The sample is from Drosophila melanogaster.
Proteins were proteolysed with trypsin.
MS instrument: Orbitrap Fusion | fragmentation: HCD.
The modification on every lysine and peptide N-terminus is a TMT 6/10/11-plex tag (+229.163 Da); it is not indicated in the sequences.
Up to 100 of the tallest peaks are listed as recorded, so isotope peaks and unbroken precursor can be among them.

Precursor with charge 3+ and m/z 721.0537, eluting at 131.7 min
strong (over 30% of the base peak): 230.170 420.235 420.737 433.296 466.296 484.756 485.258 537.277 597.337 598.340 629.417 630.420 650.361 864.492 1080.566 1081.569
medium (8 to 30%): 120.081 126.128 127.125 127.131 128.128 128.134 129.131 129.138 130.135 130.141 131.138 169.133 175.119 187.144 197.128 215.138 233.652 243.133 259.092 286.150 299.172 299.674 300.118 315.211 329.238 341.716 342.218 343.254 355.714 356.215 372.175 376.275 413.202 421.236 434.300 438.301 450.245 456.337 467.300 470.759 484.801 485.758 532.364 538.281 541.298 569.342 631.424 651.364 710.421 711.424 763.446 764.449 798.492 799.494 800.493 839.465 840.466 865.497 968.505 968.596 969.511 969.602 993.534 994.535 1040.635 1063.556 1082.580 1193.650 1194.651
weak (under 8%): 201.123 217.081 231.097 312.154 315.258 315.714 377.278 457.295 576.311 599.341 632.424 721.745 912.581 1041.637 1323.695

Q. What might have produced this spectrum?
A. VHMIEELSETIISFQR
Posterior probability: 0.99

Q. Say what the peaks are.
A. 120.08 [immonium F]; 126.13 [reporter ion]; 127.13 [reporter ion]; 127.13 [reporter ion]; 128.13 [reporter ion]; 128.13 [reporter ion]; 129.13 [reporter ion]; 129.14 [reporter ion]; 130.14 [reporter ion]; 130.14 [reporter ion]; 131.14 [reporter ion]; 175.12 [y1]; 187.14 [internal TI-CO]; 197.13 [internal TI-H2O]; 201.12 [internal LS]; 215.14 [internal TI]; 217.08 [internal SE]; 230.17 [cleaved tag]; 231.10 [internal ET]; 233.65 [b2^2+]; 243.13 [internal IE]; 259.09 [internal EE]; 286.15 [y2-NH3]; 299.17 [b3^2+]; 299.67 [b3^2+ 13C]; 329.24 [b1]; 355.71 [b4^2+]; 356.22 [b4^2+ 13C]; 372.18 [internal IEE]; 420.24 [b5^2+]; 420.74 [b5^2+ 13C]; 421.24 [b5^2+ 13C2]; 438.30 [a2]; 450.25 [y3]; 466.30 [b2]; 467.30 [b2 13C]; 484.76 [b6^2+]; 485.26 [internal IEEL]; 537.28 [y4]; 538.28 [y4 13C]; 541.30 [b7^2+]; 569.34 [a3]; 597.34 [b3]; 598.34 [b3 13C]; 599.34 [b3 13C2]; 650.36 [y5]; 651.36 [y5 13C]; 710.42 [b4]; 711.42 [b4 13C]; 763.45 [y6]; 764.45 [y6 13C]; 839.47 [b5]; 840.47 [b5 13C]; 864.49 [y7]; 865.50 [y7 13C]; 968.51 [b6]; 969.51 [b6 13C]; 993.53 [y8]; 994.54 [y8 13C]; 1080.57 [y9]; 1081.57 [y9 13C]; 1082.58 [y9 13C2]; 1193.65 [y10]; 1194.65 [y10 13C]

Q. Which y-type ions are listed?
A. y1, y3, y4, y5, y6, y7, y8, y9 and y10.

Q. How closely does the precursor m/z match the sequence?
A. The computed m/z is 721.0557; the error is therefore -2.7 ppm.